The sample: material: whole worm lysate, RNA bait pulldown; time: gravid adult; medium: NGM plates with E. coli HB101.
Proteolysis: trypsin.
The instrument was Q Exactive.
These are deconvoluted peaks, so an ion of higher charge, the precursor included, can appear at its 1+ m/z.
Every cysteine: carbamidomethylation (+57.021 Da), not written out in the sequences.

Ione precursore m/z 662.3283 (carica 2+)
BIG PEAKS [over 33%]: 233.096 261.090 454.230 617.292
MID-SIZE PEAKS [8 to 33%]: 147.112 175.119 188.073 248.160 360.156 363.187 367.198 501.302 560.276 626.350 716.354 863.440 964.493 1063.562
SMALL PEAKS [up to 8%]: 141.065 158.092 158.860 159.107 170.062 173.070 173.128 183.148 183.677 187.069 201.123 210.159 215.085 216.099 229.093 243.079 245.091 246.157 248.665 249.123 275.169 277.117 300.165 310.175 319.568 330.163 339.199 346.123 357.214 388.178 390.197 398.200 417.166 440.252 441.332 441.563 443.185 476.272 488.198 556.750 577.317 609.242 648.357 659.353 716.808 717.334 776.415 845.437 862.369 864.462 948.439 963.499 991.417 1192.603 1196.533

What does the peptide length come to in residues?
Residue count: 12.

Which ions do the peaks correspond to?
| m/z | ion |
|---|---|
| 147.112 | y1 +K |
| 248.160 | y2 +T |
| 363.187 | y3 +N[Deamidated] |
| 476.272 | y4 +I |
| 577.317 | y5 +T |
| 648.357 | y6 +A |
| 776.415 | y7 +Q |
| 863.440 | y8 +S |
| 964.493 | y9 +T |
| 1063.562 | y10 +V |
| 1192.603 | y11 +E |
| 261.090 | b2 +ME |
| 360.156 | b3 +V |
| 845.437 | y8-H2O |
| 243.079 | b2-H2O |
| 233.096 | a2 |
| 173.128 | VT-CO internal |
| 201.123 | VT internal |
| 216.099 | SQ internal |

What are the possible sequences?
MEVTSQATIN[Deamidated]TK
Match confidence: 0.99